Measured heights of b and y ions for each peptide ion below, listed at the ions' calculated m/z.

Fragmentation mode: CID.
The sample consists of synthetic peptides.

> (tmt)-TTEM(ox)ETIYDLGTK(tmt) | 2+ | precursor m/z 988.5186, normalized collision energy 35
	331.2179 (40) "b1"
	376.2757 (130) "y1"
	432.2656 (50) "b2"
	477.3234 (80) "y2"
	534.3448 (250) "y3"
	561.3082 (190) "b3"
	647.4290 (999) "y4"
	708.3436 (30) "b4"
	762.4559 (170) "y5"
	837.3862 (80) "b5"
	925.5192 (420) "y6"
	938.4338 (90) "b6"
	1038.6033 (110) "y7"
	1051.5179 (110) "b7"
	1139.6510 (160) "y8"
	1214.5812 (60) "b8"
	1268.6936 (80) "y9"
	1329.6082 (350) "b9"
	1415.7290 (40) "y10"
	1442.6923 (50) "b10"
	1499.7137 (20) "b11"
	1544.7715 (10) "y11"
	1600.7614 (20) "b12"
	1645.8192 (30) "y12"

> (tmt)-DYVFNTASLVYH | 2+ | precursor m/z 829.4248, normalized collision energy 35
	319.1401 (290) "y2"
	345.1971 (90) "b1"
	395.7083 (20) "y7 2+"
	418.2085 (100) "y3"
	508.2605 (40) "b2"
	526.2640 (10) "y9 2+"
	531.2925 (40) "y4"
	607.3289 (220) "b3"
	618.3246 (100) "y5"
	657.3299 (20) "y11 2+"
	689.3617 (60) "y6"
	754.3973 (430) "b4"
	790.4094 (90) "y7"
	868.4402 (160) "b5"
	904.4523 (30) "y8"
	969.4879 (120) "b6"
	1040.5250 (200) "b7"
	1051.5208 (80) "y9"
	1127.5570 (180) "b8"
	1150.5891 (20) "y10"
	1240.6411 (260) "b9"
	1313.6525 (40) "y11"
	1339.7096 (999) "b10"
	1502.7728 (719) "b11"

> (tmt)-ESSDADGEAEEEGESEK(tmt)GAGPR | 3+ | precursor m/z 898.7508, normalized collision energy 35
	329.1932 (20) "y3"
	359.2128 (90) "b1"
	400.2303 (20) "y4"
	407.7585 (170) "y6 2+"
	446.2448 (40) "b2"
	457.2518 (50) "y5"
	472.2798 (20) "y7 2+"
	515.7958 (200) "y8 2+"
	533.2769 (30) "b3"
	580.3171 (10) "y9 2+"
	608.8278 (410) "y10 2+"
	648.3038 (549) "b4"
	673.3491 (200) "y11 2+"
	719.3409 (50) "b5"
	737.8704 (240) "y12 2+"
	802.3917 (50) "y13 2+"
	814.5096 (60) "y6"
	834.3679 (869) "b6"
	837.9103 (460) "y14 2+"
	891.3893 (30) "b7"
	930.9423 (999) "y16 2+"
	943.5522 (30) "y7"
	988.4557 (50) "y17 2+"
	1020.4319 (160) "b8"
	1023.9743 (819) "y18 2+"
	1030.5842 (80) "y8"
	1081.4878 (40) "y19 2+"
	1091.4690 (70) "b9"
	1119.5004 (120) "b17 2+"
	1125.0038 (80) "y20 2+"
	1148.0111 (60) "b18 2+"
	1159.6268 (60) "y9"
	1168.5198 (280) "y21 2+"
	1183.5297 (150) "b19 2+"
	1212.0404 (80) "b20 2+"
	1216.6483 (90) "y10"
	1220.5116 (140) "b10"
	1260.5668 (150) "b21 2+"
	1345.6909 (30) "y11"
	1349.5542 (120) "b11"
	1474.7335 (40) "y12"
	1478.5968 (110) "b12"
	1535.6183 (10) "b13"
	1603.7761 (30) "y13"
	1664.6609 (60) "b14"
	1860.8773 (20) "y16"
	1880.7355 (60) "b16"

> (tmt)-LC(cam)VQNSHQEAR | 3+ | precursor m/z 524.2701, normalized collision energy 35
	175.1190 (70) "y1"
	246.1561 (480) "y2"
	320.6617 (170) "y5 2+"
	343.2543 (60) "b1"
	364.1777 (100) "y6 2+"
	375.1987 (170) "y3"
	421.1992 (100) "y7 2+"
	485.2285 (160) "y8 2+"
	503.2572 (769) "y4"
	534.7766 (80) "b7 2+"
	598.8058 (240) "b8 2+"
	602.3533 (310) "b3"
	614.7780 (30) "y10 2+"
	640.3162 (330) "y5"
	663.3271 (999) "b9 2+"
	698.8456 (130) "b10 2+"
	727.3482 (130) "y6"
	730.4119 (230) "b4"
	841.3911 (190) "y7"
	844.4548 (120) "b5"
	931.4869 (110) "b6"
	969.4497 (40) "y8"
	1068.5181 (20) "y9"

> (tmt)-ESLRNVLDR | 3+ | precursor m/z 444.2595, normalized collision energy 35
	175.1190 (170) "y1"
	290.1459 (20) "y2"
	358.2186 (100) "b4 2+"
	359.2128 (50) "b1"
	386.7249 (10) "y6 2+"
	403.2299 (70) "y3"
	415.2401 (40) "b5 2+"
	464.7743 (50) "b6 2+"
	486.7829 (70) "y8 2+"
	502.2984 (30) "y4"
	521.3163 (90) "b7 2+"
	559.3289 (40) "b3"
	578.8298 (999) "b8 2+"
	616.3413 (50) "y5"

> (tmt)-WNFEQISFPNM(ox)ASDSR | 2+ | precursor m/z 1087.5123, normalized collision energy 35
	377.1779 (20) "y3"
	416.2495 (100) "b1"
	447.1927 (10) "y8 2+"
	464.2100 (20) "y4"
	530.2924 (130) "b2"
	535.2471 (40) "y5"
	677.3608 (120) "b3"
	682.2825 (30) "y6"
	796.3254 (20) "y7"
	806.4034 (340) "b4"
	822.8698 (10) "y14 2+"
	893.3782 (470) "y8"
	934.4620 (420) "b5"
	1040.4465 (210) "y9"
	1047.5461 (999) "b6"
	1127.4786 (340) "y10"
	1134.5781 (340) "b7"
	1240.5626 (120) "y11"
	1281.6465 (500) "b8"
	1368.6212 (160) "y12"
	1378.6993 (30) "b9"
	1492.7422 (60) "b10"
	1497.6638 (90) "y13"
	1639.7776 (20) "b11"
	1644.7323 (50) "y14"
	1710.8147 (30) "b12"
	1758.7751 (150) "y15"
	1797.8468 (20) "b13"
	1912.8737 (250) "b14"

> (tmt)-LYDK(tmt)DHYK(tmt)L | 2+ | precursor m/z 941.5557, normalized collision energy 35
	343.2543 (50) "b1"
	489.3598 (110) "y2"
	489.8049 (20) "b4 2+"
	506.3176 (30) "b2"
	547.3184 (30) "b5 2+"
	615.8478 (30) "b6 2+"
	621.3445 (400) "b3"
	631.3871 (480) "y6 2+"
	652.4232 (190) "y3"
	688.9006 (20) "y7 2+"
	697.3795 (30) "b7 2+"
	770.4322 (130) "y8 2+"
	789.4821 (969) "y4"
	876.0084 (579) "b8 2+"
	904.5090 (60) "y5"
	978.6024 (40) "b4"
	1093.6294 (999) "b5"
	1230.6884 (90) "b6"
	1261.7668 (350) "y6"
	1376.7938 (40) "y7"
	1393.7516 (70) "b7"
	1539.8572 (60) "y8"

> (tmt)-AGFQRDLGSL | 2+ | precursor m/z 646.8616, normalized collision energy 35
	219.1339 (20) "y2"
	301.2073 (80) "b1"
	358.2288 (60) "b2"
	389.2395 (10) "y4"
	395.2321 (100) "b5 2+"
	452.7455 (999) "b6 2+"
	504.2664 (10) "y5"
	505.2972 (130) "b3"
	509.2876 (80) "b7 2+"
	537.7983 (130) "b8 2+"
	581.3143 (240) "b9 2+"
	660.3675 (30) "y6"
	788.4261 (40) "y7"
	789.4569 (30) "b5"
	904.4838 (20) "b6"
	935.4945 (50) "y8"
	992.5160 (220) "y9"
	1017.5679 (10) "b7"
	1074.5894 (20) "b8"

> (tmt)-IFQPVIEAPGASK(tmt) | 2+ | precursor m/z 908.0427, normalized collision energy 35
	343.2543 (230) "b1"
	376.2757 (80) "y1"
	463.3078 (110) "y2"
	490.3227 (320) "b2"
	534.3448 (40) "y3"
	591.3663 (100) "y4"
	599.3557 (20) "y10 2+"
	618.3813 (909) "b3"
	688.4191 (869) "y5"
	715.4340 (50) "b4"
	759.4562 (470) "y6"
	814.5024 (250) "b5"
	888.4988 (250) "y7"
	927.5865 (180) "b6"
	1001.5829 (200) "y8"
	1056.6292 (360) "b7"
	1100.6512 (70) "y9"
	1127.6663 (390) "b8"
	1197.7041 (999) "y10"
	1281.7405 (20) "b10"
	1325.7626 (80) "y11"
	1352.7776 (50) "b11"
	1439.8096 (20) "b12"
	1472.8311 (220) "y12"

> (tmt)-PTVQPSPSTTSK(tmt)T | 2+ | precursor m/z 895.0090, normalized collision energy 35
	327.2230 (10) "b1"
	427.2451 (20) "y6 2+"
	428.2707 (180) "b2"
	477.3234 (30) "y2"
	519.2875 (20) "y8 2+"
	527.3391 (280) "b3"
	564.3555 (90) "y3"
	567.8138 (40) "y9 2+"
	655.3976 (759) "b4"
	665.4031 (220) "y4"
	731.9012 (40) "y12 2+"
	752.4504 (20) "b5"
	766.4508 (60) "y5"
	835.4799 (779) "b12 2+"
	839.4824 (170) "b6"
	853.4828 (80) "y6"
	950.5356 (210) "y7"
	1023.5672 (40) "b8"
	1037.5676 (50) "y8"
	1124.6149 (20) "b9"
	1134.6204 (999) "y9"
	1225.6626 (30) "b10"
	1262.6790 (140) "y10"
	1312.6946 (20) "b11"
	1361.7474 (90) "y11"
	1462.7950 (20) "y12"

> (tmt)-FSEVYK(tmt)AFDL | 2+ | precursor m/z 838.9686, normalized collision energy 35
	377.2386 (60) "b1"
	464.2707 (40) "b2"
	465.2344 (10) "y4"
	593.3132 (210) "b3"
	606.8551 (160) "b6 2+"
	607.3369 (160) "y8 2+"
	642.3737 (180) "b7 2+"
	692.3817 (140) "b4"
	715.9078 (350) "b8 2+"
	773.4213 (999) "b9 2+"
	822.4922 (80) "y5"
	855.4450 (60) "b5"
	985.5556 (100) "y6"
	1084.6240 (90) "y7"
	1213.6666 (30) "y8"
	1300.6986 (80) "y9"

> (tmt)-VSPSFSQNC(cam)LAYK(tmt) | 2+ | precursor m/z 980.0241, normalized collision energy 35
	329.2386 (270) "b1"
	376.2757 (519) "y1"
	416.2707 (519) "b2"
	513.3234 (10) "b3"
	539.3391 (639) "y2"
	563.2999 (30) "y7 2+"
	600.3555 (130) "b4"
	610.3762 (500) "y3"
	680.3500 (10) "y9 2+"
	723.4603 (290) "y4"
	747.4238 (280) "b5"
	772.3925 (210) "y11 2+"
	815.9084 (160) "y12 2+"
	834.4559 (190) "b6"
	883.4909 (280) "y5"
	962.5145 (599) "b7"
	997.5338 (310) "y6"
	1076.5574 (180) "b8"
	1125.5924 (190) "y7"
	1212.6244 (519) "y8"
	1236.5880 (160) "b9"
	1349.6721 (290) "b10"
	1359.6929 (140) "y9"
	1420.7092 (480) "b11"
	1446.7249 (130) "y10"
	1543.7776 (999) "y11"
	1583.7726 (430) "b12"
	1630.8097 (909) "y12"